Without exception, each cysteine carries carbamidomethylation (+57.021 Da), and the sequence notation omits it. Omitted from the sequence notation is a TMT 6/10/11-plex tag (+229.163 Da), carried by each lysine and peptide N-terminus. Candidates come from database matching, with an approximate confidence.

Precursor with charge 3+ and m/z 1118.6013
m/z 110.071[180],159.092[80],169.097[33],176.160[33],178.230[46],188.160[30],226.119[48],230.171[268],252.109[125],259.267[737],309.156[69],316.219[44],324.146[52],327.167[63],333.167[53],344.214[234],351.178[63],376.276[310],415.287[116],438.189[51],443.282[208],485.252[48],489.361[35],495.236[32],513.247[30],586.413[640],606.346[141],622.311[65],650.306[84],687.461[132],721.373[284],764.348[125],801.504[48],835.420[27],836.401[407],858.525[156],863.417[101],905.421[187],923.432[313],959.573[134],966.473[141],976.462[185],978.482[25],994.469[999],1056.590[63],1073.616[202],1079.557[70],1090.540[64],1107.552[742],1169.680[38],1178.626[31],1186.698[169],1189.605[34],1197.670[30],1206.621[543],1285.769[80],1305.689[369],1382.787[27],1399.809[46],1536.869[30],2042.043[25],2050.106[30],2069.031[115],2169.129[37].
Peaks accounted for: y1+ 376.276, y2+ 489.361, y3+ 586.413, y4+ 687.461, y5+ 801.504, y6+ 858.525, y7+ 959.573, y8+ 1073.616, y9+ 1186.698, y10+ 1285.769, y11+ 1399.809, y12+ 1536.869, b1+ 344.214, b2+ 443.282, b3+ 606.346, b4+ 721.373, b5+ 836.401, b6+ 923.432, b7+ 994.469, b8+ 1107.552, b9+ 1206.621, b10+ 1305.689, b17+ 2069.031, y8-NH3+ 1056.590, y9-NH3+ 1169.680, y11-NH3+ 1382.787, b6-H2O+ 905.421, b7-H2O+ 976.462, b9-NH3+ 1189.605, a1+ 316.219, a2+ 415.287, a7+ 966.473, a8+ 1079.557, a9+ 1178.626, int. PA 169.097, int. PAG 226.119, int. HN 252.109, int. WH 324.146, int. PAGT 327.167, int. HNV 351.178, int. WHN 438.189, int. PAGTW 513.247, int. PAGTWH 650.306, immonium H 110.071, immonium W 159.092, whole tag 230.171
Peptide: NVYDDSAIVVPAGTWHNVINTGNTPLK - near certain
Formula: C145[13C]8H239N37[15N]2O45
Error: -0.0 ppm
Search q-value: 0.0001
Protein match: Uncharacterized protein YrkC (yrkC, P54430)
Residues: 133-159
Species: Bacillus subtilis
Neutral mass: 3352.782 Da
Residues whose order the peaks leave open: P11-W15

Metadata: The sample material stems from Bacillus subtilis PY79. Experimental condition: strain: PY79; material: mature spores; extract: high pH reversed-phase peptide fraction; fraction: 6. Proteins were cut into peptides with trypsin. What were the spectra measured on? Orbitrap Fusion.